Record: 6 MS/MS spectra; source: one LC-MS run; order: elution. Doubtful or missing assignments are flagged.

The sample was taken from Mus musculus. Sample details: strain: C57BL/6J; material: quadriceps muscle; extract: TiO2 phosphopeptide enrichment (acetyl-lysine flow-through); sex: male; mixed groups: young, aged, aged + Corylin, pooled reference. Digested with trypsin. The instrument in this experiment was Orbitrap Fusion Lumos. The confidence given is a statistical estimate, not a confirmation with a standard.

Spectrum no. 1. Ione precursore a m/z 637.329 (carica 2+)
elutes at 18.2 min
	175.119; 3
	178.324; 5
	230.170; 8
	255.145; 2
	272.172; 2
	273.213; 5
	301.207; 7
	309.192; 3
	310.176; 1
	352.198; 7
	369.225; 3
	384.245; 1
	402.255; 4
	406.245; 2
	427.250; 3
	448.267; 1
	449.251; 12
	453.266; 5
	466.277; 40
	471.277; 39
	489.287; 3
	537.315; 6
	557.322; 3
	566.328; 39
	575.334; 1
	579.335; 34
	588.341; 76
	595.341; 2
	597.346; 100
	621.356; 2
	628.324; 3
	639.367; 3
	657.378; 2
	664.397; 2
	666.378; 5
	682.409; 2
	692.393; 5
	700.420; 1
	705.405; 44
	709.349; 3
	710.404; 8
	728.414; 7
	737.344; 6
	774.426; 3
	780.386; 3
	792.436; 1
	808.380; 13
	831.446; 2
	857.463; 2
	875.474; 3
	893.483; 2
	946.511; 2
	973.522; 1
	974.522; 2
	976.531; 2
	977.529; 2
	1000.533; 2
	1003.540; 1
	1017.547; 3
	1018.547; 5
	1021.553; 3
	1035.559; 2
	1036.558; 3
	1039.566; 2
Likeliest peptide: (tmt)-ATS(ph)PAAPPPR
Assignment confidence: very likely
Other possibilities: none close
Modifications: a TMT 6/10/11-plex tag on the N-terminus and phosphorylation on S3
Intensity explained: 54%
Bond coverage: 8 of 9
Protein: Synemin (Synm, Q70IV5)
Protein's organism: Mus musculus
Order not shown by the fragments: P4-A5
Fragment matches:
	175.119; 3 (y1)
	178.324; 5 (?)
	230.170; 8 (tag ion)
	255.145; 2 (y2-NH3)
	272.172; 2 (y2)
	273.213; 5 (a1)
	301.207; 7 (b1)
	309.192; 3 (?)
	310.176; 1 (?)
	352.198; 7 (y3-NH3)
	369.225; 3 (y3)
	384.245; 1 (b2-H2O)
	402.255; 4 (b2)
	406.245; 2 (?)
	427.250; 3 (?)
	448.267; 1 (y4-H2O)
	449.251; 12 (y4-NH3)
	453.266; 5 (?)
	466.277; 40 (y4)
	471.277; 39 (b3-H3PO4)
	489.287; 3 (?)
	537.315; 6 (y5)
	557.322; 3 (?)
	566.328; 39 (?)
	575.334; 1 (?)
	579.335; 34 (?)
	588.341; 76 (parent-H3PO4++)
	595.341; 2 (?)
	597.346; 100 (?)
	621.356; 2 (?)
	628.324; 3 (parent-H2O++)
	639.367; 3 (b5-H3PO4)
	657.378; 2 (?)
	664.397; 2 (?)
	666.378; 5 (?)
	682.409; 2 (?)
	692.393; 5 (?)
	700.420; 1 (?)
	705.405; 44 (y7)
	709.349; 3 (a5)
	710.404; 8 (b6-H3PO4)
	728.414; 7 (?)
	737.344; 6 (b5)
	774.426; 3 (y8-H3PO4)
	780.386; 3 (a6)
	792.436; 1 (?)
	808.380; 13 (b6)
	831.446; 2 (?)
	857.463; 2 (?)
	875.474; 3 (y9-H3PO4)
	893.483; 2 (?)
	946.511; 2 (?)
	973.522; 1 (?)
	974.522; 2 (?)
	976.531; 2 (?)
	977.529; 2 (?)
	1000.533; 2 (?)
	1003.540; 1 (?)
	1017.547; 3 (?)
	1018.547; 5 (?)
	1021.553; 3 (?)
	1035.559; 2 (?)
	1036.558; 3 (?)
	1039.566; 2 (?)

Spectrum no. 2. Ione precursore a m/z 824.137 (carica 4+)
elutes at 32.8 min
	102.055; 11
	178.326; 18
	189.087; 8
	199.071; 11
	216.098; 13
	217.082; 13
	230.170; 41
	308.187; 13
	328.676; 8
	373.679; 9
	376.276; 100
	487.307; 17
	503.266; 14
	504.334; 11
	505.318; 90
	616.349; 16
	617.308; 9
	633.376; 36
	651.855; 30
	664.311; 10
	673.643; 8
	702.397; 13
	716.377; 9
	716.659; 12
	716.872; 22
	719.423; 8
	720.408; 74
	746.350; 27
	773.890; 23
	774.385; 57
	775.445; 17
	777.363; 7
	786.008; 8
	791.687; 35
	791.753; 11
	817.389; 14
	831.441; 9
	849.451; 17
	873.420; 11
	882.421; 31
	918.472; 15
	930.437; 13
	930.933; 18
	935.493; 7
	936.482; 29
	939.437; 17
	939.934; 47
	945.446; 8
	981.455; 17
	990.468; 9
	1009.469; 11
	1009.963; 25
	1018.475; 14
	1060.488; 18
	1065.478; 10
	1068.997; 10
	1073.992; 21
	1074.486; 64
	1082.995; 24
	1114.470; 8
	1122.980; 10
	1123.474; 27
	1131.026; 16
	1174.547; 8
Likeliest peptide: (tmt)-SGENEAQK(tmt)EDS(ph)EDTGELSESQEK(tmt)
Assignment confidence: likely
Other possibilities: (tmt)-SGENEAQK(tmt)EDSEDT(ph)GELSESQEK(tmt) [long shot]; (tmt)-SGENEAQK(tmt)EDSEDTGELS(ph)ESQEK(tmt) [long shot]
The doubt is over which residue is modified.
Protein: SH3 domain-binding glutamic acid-rich protein (Sh3bgr, Q9WUZ7)
Protein's organism: Mus musculus
Fragment matches for the first candidate:
	102.055; 11 (E immonium)
	178.326; 18 (?)
	189.087; 8 (internal DT-CO)
	199.071; 11 (internal DT-H2O)
	216.098; 13 (internal SQ)
	217.082; 13 (internal DT)
	230.170; 41 (tag ion)
	308.187; 13 (y3-H2O++)
	328.676; 8 (?)
	373.679; 9 (?)
	376.276; 100 (y1)
	487.307; 17 (y2-H2O)
	503.266; 14 (b3)
	504.334; 11 (?)
	505.318; 90 (y2)
	616.349; 16 (y3-NH3)
	617.308; 9 (b4)
	633.376; 36 (y3)
	651.855; 30 (b8++)
	664.311; 10 (?)
	673.643; 8 (?)
	702.397; 13 (y4-H2O)
	716.377; 9 (b9++)
	716.659; 12 (?)
	716.872; 22 (?)
	719.423; 8 (?)
	720.408; 74 (y4)
	746.350; 27 (b5)
	773.890; 23 (b10++)
	774.385; 57 (?)
	775.445; 17 (?)
	777.363; 7 (?)
	786.008; 8 (?)
	791.687; 35 (?)
	791.753; 11 (?)
	817.389; 14 (b6)
	831.441; 9 (y5-H2O)
	849.451; 17 (y5)
	873.420; 11 (?)
	882.421; 31 (?)
	918.472; 15 (y6-H2O)
	930.437; 13 (b13-H3PO4++)
	930.933; 18 (b13-H3PO4++ isotope)
	935.493; 7 (?)
	936.482; 29 (y6)
	939.437; 17 (?)
	939.934; 47 (?)
	945.446; 8 (b7)
	981.455; 17 (?)
	990.468; 9 (?)
	1009.469; 11 (b15-H3PO4++)
	1009.963; 25 (b15-H3PO4++ isotope)
	1018.475; 14 (?)
	1060.488; 18 (?)
	1065.478; 10 (?)
	1068.997; 10 (?)
	1073.992; 21 (b16-H3PO4++)
	1074.486; 64 (?)
	1082.995; 24 (?)
	1114.470; 8 (b16-NH3++)
	1122.980; 10 (b16++)
	1123.474; 27 (b16++ isotope)
	1131.026; 16 (?)
	1174.547; 8 (?)

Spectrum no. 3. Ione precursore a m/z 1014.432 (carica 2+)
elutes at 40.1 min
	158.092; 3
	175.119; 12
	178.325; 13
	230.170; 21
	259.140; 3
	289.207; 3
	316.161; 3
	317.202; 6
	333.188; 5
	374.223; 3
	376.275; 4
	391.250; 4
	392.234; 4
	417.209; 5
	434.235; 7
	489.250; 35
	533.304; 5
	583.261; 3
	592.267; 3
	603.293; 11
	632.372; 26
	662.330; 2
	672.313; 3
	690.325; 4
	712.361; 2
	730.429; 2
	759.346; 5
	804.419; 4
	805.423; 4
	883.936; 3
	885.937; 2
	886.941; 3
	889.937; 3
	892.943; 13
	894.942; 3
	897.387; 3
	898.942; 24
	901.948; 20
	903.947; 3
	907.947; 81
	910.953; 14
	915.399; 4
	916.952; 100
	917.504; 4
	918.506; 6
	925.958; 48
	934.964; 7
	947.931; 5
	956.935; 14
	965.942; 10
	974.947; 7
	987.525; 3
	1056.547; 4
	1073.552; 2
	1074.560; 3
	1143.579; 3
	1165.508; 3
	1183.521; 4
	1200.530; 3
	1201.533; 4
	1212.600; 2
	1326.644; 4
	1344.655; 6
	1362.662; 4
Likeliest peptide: (tmt)-SGDNSS(ph)S(ph)SLGDVVTGTR
Assignment confidence: toss-up
Other possibilities: (tmt)-SGDNSS(ph)SS(ph)LGDVVTGTR [toss-up]
The doubt is over which residue is modified.
Protein: Voltage-dependent L-type calcium channel subunit beta-1 (Cacnb1, Q8R3Z5)
Protein's organism: Mus musculus
Fragment matches for the first candidate:
	158.092; 3 (y1-NH3)
	175.119; 12 (y1)
	178.325; 13 (?)
	230.170; 21 (tag ion)
	259.140; 3 (y2-NH3)
	289.207; 3 (a1)
	316.161; 3 (y3-NH3)
	317.202; 6 (b1)
	333.188; 5 (y3)
	374.223; 3 (b2)
	376.275; 4 (?)
	391.250; 4 (?)
	392.234; 4 (?)
	417.209; 5 (y4-NH3)
	434.235; 7 (y4)
	489.250; 35 (b3)
	533.304; 5 (y5)
	583.261; 3 (?)
	592.267; 3 (?)
	603.293; 11 (b4)
	632.372; 26 (y6)
	662.330; 2 (a5)
	672.313; 3 (b5-H2O)
	690.325; 4 (b5)
	712.361; 2 (?)
	730.429; 2 (?)
	759.346; 5 (b6-H3PO4)
	804.419; 4 (y8)
	805.423; 4 (?)
	883.936; 3 (?)
	885.937; 2 (?)
	886.941; 3 (?)
	889.937; 3 (?)
	892.943; 13 (?)
	894.942; 3 (?)
	897.387; 3 (?)
	898.942; 24 (?)
	901.948; 20 (?)
	903.947; 3 (?)
	907.947; 81 (?)
	910.953; 14 (?)
	915.399; 4 (?)
	916.952; 100 (?)
	917.504; 4 (y9)
	918.506; 6 (?)
	925.958; 48 (?)
	934.964; 7 (?)
	947.931; 5 (?)
	956.935; 14 (?)
	965.942; 10 (?)
	974.947; 7 (?)
	987.525; 3 (?)
	1056.547; 4 (?)
	1073.552; 2 (y11-H3PO4)
	1074.560; 3 (y11-H3PO4 isotope)
	1143.579; 3 (?)
	1165.508; 3 (?)
	1183.521; 4 (?)
	1200.530; 3 (?)
	1201.533; 4 (?)
	1212.600; 2 (?)
	1326.644; 4 (?)
	1344.655; 6 (?)
	1362.662; 4 (?)

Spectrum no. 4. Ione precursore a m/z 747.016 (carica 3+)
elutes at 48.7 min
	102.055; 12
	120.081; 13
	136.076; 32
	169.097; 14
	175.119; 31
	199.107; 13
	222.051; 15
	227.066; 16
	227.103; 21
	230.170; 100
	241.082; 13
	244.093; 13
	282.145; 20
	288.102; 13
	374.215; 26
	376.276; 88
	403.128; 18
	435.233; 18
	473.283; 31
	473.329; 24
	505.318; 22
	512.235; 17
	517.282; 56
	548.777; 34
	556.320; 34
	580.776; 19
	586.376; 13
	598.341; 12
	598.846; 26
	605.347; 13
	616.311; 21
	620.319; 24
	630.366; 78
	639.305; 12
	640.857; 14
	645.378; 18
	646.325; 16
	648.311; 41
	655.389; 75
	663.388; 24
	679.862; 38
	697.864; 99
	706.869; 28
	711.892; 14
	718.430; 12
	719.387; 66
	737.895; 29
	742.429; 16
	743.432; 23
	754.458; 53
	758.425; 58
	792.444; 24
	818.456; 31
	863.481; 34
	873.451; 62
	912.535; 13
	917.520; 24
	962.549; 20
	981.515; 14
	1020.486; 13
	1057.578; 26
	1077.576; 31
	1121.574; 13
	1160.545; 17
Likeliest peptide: (tmt)-DATLQDM(ox)GT(ph)YVVM(ox)VGAAR
Assignment confidence: near certain
Other possibilities: none close
Modifications: a TMT 6/10/11-plex tag on the N-terminus, oxidation on M7, phosphorylation on T9 and oxidation on M13
Intensity explained: 45%
Bond coverage: 12 of 17
Protein: Titin (Ttn, A2ASS6)
Protein's organism: Mus musculus
Order not shown by the fragments: D1-T3, G8-T9, G15-A17
Fragment matches:
	102.055; 12 (?)
	120.081; 13 (?)
	136.076; 32 (Y immonium)
	169.097; 14 (?)
	175.119; 31 (y1)
	199.107; 13 (?)
	222.051; 15 (?)
	227.066; 16 (?)
	227.103; 21 (?)
	230.170; 100 (tag ion)
	241.082; 13 (?)
	244.093; 13 (?)
	282.145; 20 (?)
	288.102; 13 (?)
	374.215; 26 (y4)
	376.276; 88 (?)
	403.128; 18 (?)
	435.233; 18 (?)
	473.283; 31 (y5)
	473.329; 24 (?)
	505.318; 22 (?)
	512.235; 17 (?)
	517.282; 56 (b3)
	548.777; 34 (?)
	556.320; 34 (y6-CH4SO)
	580.776; 19 (?)
	586.376; 13 (?)
	598.341; 12 (?)
	598.846; 26 (?)
	605.347; 13 (?)
	616.311; 21 (?)
	620.319; 24 (y6)
	630.366; 78 (b4)
	639.305; 12 (?)
	640.857; 14 (?)
	645.378; 18 (?)
	646.325; 16 (?)
	648.311; 41 (?)
	655.389; 75 (y7-CH4SO)
	663.388; 24 (?)
	679.862; 38 (?)
	697.864; 99 (?)
	706.869; 28 (?)
	711.892; 14 (?)
	718.430; 12 (?)
	719.387; 66 (y7)
	737.895; 29 (?)
	742.429; 16 (?)
	743.432; 23 (?)
	754.458; 53 (y8-CH4SO)
	758.425; 58 (b5)
	792.444; 24 (?)
	818.456; 31 (y8)
	863.481; 34 (?)
	873.451; 62 (b6)
	912.535; 13 (?)
	917.520; 24 (y9-CH4SO)
	962.549; 20 (?)
	981.515; 14 (y9)
	1020.486; 13 (b7)
	1057.578; 26 (?)
	1077.576; 31 (?)
	1121.574; 13 (y11-H3PO4)
	1160.545; 17 (b9-H3PO4)

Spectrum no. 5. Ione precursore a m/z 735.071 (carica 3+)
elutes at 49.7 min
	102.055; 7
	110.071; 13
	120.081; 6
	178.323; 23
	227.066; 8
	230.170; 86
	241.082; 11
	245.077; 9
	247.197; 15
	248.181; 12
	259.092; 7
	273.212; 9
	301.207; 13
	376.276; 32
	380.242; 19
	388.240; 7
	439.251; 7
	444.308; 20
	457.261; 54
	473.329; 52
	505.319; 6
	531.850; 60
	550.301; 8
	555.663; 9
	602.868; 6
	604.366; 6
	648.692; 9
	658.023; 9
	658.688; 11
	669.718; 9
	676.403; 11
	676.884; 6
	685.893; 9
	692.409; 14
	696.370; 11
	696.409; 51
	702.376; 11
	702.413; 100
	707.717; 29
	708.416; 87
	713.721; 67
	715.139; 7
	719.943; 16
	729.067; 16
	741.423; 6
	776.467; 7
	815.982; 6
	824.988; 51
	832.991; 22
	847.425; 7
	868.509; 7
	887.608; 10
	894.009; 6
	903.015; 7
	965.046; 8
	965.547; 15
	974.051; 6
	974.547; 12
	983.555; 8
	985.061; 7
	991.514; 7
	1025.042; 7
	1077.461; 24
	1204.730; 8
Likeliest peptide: (tmt)-ASS(ph)PSLFSTEGK(tmt)PK(tmt)
Assignment confidence: near certain
Other possibilities: none close
Modifications: a TMT 6/10/11-plex tag on the N-terminus, phosphorylation on S3, a TMT 6/10/11-plex tag on K12 and a TMT 6/10/11-plex tag on K14
Intensity explained: 42%
Bond coverage: 9 of 13
Protein: SH3 domain-containing kinase-binding protein 1 (Sh3kbp1, Q8R550)
Protein's organism: Mus musculus
Order not shown by the fragments: S5-L6, S8-E10, G11-K12
Fragment matches:
	102.055; 7 (E immonium)
	110.071; 13 (?)
	120.081; 6 (F immonium)
	178.323; 23 (?)
	227.066; 8 (?)
	230.170; 86 (tag ion)
	241.082; 11 (?)
	245.077; 9 (?)
	247.197; 15 (?)
	248.181; 12 (?)
	259.092; 7 (?)
	273.212; 9 (a1)
	301.207; 13 (b1)
	376.276; 32 (y1)
	380.242; 19 (?)
	388.240; 7 (b2)
	439.251; 7 (?)
	444.308; 20 (y4++)
	457.261; 54 (b3-H3PO4)
	473.329; 52 (y2)
	505.319; 6 (?)
	531.850; 60 (?)
	550.301; 8 (?)
	555.663; 9 (?)
	602.868; 6 (y7++)
	604.366; 6 (?)
	648.692; 9 (?)
	658.023; 9 (?)
	658.688; 11 (?)
	669.718; 9 (?)
	676.403; 11 (y8++)
	676.884; 6 (?)
	685.893; 9 (?)
	692.409; 14 (?)
	696.370; 11 (?)
	696.409; 51 (?)
	702.376; 11 (?)
	702.413; 100 (parent-H3PO4+++)
	707.717; 29 (?)
	708.416; 87 (?)
	713.721; 67 (?)
	715.139; 7 (?)
	719.943; 16 (?)
	729.067; 16 (parent-H2O+++)
	741.423; 6 (?)
	776.467; 7 (y10++)
	815.982; 6 (y11-H2O++)
	824.988; 51 (y11++)
	832.991; 22 (?)
	847.425; 7 (?)
	868.509; 7 (?)
	887.608; 10 (y4)
	894.009; 6 (?)
	903.015; 7 (y13-H3PO4++)
	965.046; 8 (?)
	965.547; 15 (?)
	974.051; 6 (?)
	974.547; 12 (?)
	983.555; 8 (?)
	985.061; 7 (?)
	991.514; 7 (?)
	1025.042; 7 (?)
	1077.461; 24 (?)
	1204.730; 8 (y7)

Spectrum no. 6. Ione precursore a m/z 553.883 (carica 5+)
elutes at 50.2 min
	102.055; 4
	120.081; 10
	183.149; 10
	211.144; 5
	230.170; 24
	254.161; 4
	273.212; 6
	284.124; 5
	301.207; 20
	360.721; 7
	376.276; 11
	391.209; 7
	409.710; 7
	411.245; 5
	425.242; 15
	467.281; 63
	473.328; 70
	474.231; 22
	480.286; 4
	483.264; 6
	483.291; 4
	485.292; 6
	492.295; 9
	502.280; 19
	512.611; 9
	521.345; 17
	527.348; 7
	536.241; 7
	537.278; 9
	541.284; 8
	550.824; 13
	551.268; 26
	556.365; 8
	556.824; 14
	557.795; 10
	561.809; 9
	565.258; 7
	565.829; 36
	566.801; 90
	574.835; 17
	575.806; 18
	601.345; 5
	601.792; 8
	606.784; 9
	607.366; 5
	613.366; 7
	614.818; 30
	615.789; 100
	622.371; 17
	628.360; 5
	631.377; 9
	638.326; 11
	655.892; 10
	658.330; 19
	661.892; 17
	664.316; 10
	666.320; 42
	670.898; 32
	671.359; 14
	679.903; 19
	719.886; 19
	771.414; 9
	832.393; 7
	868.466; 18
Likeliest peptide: (tmt)-APS(ph)PREPGEPPLFSRPST(ph)PK(tmt)
Assignment confidence: likely
Other possibilities: (tmt)-APS(ph)PREPGEPPLFSRPS(ph)TPK(tmt) [long shot]; (tmt)-APS(ph)PREPGEPPLFS(ph)RPSTPK(tmt) [long shot]
The doubt is over which residue is modified.
Protein: Striated muscle-specific serine/threonine-protein kinase (Speg, Q62407)
Protein's organism: Mus musculus
Fragment matches for the first candidate:
	102.055; 4 (E immonium)
	120.081; 10 (F immonium)
	183.149; 10 (internal PL-CO)
	211.144; 5 (internal PL)
	230.170; 24 (tag ion)
	254.161; 4 (internal PR)
	273.212; 6 (a1)
	284.124; 5 (internal EPG)
	301.207; 20 (b1)
	360.721; 7 (b5-H3PO4++)
	376.276; 11 (y1)
	391.209; 7 (internal FSR)
	409.710; 7 (b5++)
	411.245; 5 (?)
	425.242; 15 (b6-H3PO4++)
	467.281; 63 (b3-H3PO4)
	473.328; 70 (y2)
	474.231; 22 (b6++)
	480.286; 4 (?)
	483.264; 6 (?)
	483.291; 4 (?)
	485.292; 6 (?)
	492.295; 9 (y7-H3PO4++)
	502.280; 19 (b8-H3PO4++)
	512.611; 9 (y11+++)
	521.345; 17 (?)
	527.348; 7 (?)
	536.241; 7 (?)
	537.278; 9 (internal PREPG)
	541.284; 8 (y7++)
	550.824; 13 (?)
	551.268; 26 (b8++)
	556.365; 8 (y3-H3PO4)
	556.824; 14 (?)
	557.795; 10 (?)
	561.809; 9 (?)
	565.258; 7 (b3)
	565.829; 36 (y8-H3PO4++)
	566.801; 90 (b9-H3PO4++)
	574.835; 17 (?)
	575.806; 18 (?)
	601.345; 5 (internal PLFSR)
	601.792; 8 (?)
	606.784; 9 (b9-H2O++)
	607.366; 5 (?)
	613.366; 7 (?)
	614.818; 30 (y8++)
	615.789; 100 (b9++)
	622.371; 17 (y9-H3PO4++)
	628.360; 5 (?)
	631.377; 9 (?)
	638.326; 11 (?)
	655.892; 10 (?)
	658.330; 19 (?)
	661.892; 17 (?)
	664.316; 10 (b10++)
	666.320; 42 (internal PREPGE)
	670.898; 32 (y10-H3PO4++)
	671.359; 14 (y9++)
	679.903; 19 (?)
	719.886; 19 (y10++)
	771.414; 9 (?)
	832.393; 7 (?)
	868.466; 18 (?)